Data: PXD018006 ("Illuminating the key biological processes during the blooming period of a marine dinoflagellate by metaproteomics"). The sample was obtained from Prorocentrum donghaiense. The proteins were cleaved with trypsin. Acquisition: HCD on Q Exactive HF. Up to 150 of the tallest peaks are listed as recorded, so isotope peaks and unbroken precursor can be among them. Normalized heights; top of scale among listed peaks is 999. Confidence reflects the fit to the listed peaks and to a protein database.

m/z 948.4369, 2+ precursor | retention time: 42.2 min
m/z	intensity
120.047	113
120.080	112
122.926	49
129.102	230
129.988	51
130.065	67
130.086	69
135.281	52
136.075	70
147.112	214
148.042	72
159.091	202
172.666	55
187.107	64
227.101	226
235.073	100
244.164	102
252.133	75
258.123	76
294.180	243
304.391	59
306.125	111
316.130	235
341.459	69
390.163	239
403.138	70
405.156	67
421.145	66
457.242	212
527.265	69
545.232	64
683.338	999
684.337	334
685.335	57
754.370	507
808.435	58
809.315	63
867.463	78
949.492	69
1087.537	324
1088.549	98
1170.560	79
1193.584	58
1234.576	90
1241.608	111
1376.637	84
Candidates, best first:
  VSM[+15.9949]WAAM[+15.9949]GYIAPEYFK [99%]
Chemical formula: C89H126N18O24S2 | Mass error: -2.2 ppm | Bond coverage: 10 of 15 | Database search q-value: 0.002 | Source protein: Chlorophyll a-chlorophyll c2-peridinin-protein (acpPC, A0A2U8YM03) | Residues: 371-386 | Order not fixed by the main ion series: V1-S2, M3-W4, G8-Y9, P12-E13
Assignments:
| m/z | ion |
|---|---|
| 683.338 | y5 |
| 754.370 | y6 |
| 684.337 | y5 isotope |
| 1087.537 | y9 |
| 294.180 | y2 |
| 390.163 | PEY internal |
| 316.130 | b3-H2O |
| 129.102 | y1-H2O |
| 227.101 | PE internal |
| 147.112 | y1 |
| 457.242 | y3 |
| 159.091 | imm(W) |
| 120.080 | imm(F) |
| 1241.608 | y11-CH4SO |
| 235.073 | SM[+15.9949] internal |
| 1088.549 | y9 isotope |
| 1234.576 | y10 |
| 1376.637 | y12 |
| 867.463 | y7 |
| 258.123 | WA internal |
| 136.075 | imm(Y) |
| 130.086 | y1-NH3 |
| 405.156 | M[+15.9949]WA internal |
| 187.107 | b2 |
| 685.335 | y5 2nd isotope |